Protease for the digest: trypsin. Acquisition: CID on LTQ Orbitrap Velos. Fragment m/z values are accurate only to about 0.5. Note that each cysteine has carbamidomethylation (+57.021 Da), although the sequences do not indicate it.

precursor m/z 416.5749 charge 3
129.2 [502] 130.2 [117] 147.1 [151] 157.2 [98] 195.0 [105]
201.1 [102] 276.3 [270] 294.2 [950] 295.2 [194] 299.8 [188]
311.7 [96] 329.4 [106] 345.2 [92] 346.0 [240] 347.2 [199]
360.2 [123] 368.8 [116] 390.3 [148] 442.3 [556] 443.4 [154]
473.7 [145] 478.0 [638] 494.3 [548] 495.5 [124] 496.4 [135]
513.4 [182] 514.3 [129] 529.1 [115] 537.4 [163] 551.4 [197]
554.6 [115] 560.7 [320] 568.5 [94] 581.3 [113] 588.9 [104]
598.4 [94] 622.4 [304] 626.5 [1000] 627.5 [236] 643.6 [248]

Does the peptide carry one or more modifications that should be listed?
No, there is none to report.

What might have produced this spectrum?
AVRDALKAEFK
Confidence in the match: 0.99

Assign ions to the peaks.
y1 at 147.1, y2 at 294.2, y4 at 494.3, y5 at 622.4, y5 2+ at 311.7, y10 2+ at 588.9, b4 at 442.3, b5 at 513.4, b6 at 626.5, b9 2+ at 478.0, b10 2+ at 551.4, y1-H2O at 129.2, y2-H2O or b8 3+ at 276.3, b4 isotope at 443.4, y4 isotope at 495.5, b6 isotope at 627.5